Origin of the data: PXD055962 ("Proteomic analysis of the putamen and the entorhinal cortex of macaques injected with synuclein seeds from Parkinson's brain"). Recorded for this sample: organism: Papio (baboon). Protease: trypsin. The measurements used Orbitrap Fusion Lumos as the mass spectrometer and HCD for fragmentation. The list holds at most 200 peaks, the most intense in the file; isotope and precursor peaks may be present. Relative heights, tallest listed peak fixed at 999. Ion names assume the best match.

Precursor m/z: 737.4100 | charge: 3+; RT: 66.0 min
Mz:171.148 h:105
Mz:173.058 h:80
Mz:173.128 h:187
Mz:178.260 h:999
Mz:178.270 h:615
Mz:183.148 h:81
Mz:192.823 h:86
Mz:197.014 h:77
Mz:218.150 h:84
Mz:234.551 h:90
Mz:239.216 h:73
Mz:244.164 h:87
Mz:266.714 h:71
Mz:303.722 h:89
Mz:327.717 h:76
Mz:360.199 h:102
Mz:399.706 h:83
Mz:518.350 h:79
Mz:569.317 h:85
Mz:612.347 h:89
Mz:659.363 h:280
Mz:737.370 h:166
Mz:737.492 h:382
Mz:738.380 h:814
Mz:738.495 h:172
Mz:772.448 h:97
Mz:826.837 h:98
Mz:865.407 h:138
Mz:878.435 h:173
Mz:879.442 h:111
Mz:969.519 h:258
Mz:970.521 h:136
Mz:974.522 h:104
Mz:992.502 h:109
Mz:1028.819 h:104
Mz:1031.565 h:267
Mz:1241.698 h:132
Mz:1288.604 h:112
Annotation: 360.199 y_3, 659.363 y_5, 772.448 y_6, 1031.565 y_9, 1241.698 y_11, 969.519 b_9, 612.347 y_11-H2O 2+, 171.148 a_2, 970.521 b_9 M+1
Match: VVEKPSTDLPLGTTLWLGQR
Match confidence: 90%
Also possible: nothing close
Modifications: none; Elemental formula: C100H164N26O30; Mass error: -1.1 ppm; Cleavages seen: 5 of 19; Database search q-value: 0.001